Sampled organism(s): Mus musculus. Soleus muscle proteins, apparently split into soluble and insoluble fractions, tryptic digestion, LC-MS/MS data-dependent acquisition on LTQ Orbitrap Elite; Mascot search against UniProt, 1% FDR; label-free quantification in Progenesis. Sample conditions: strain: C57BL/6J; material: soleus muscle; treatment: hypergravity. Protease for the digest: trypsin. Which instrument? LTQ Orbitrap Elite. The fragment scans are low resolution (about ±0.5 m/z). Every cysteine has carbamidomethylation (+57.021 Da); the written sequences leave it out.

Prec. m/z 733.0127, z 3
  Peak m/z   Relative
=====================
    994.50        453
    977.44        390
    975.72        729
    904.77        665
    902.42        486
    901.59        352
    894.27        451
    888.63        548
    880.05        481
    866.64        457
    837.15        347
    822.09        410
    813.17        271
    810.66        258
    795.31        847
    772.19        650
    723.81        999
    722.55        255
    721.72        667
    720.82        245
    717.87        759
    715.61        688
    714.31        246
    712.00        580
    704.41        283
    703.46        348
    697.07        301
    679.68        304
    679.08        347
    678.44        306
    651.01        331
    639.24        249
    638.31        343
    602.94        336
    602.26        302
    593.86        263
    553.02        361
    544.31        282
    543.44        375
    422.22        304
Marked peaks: no ion series assigned
Suggested sequence: no reliable match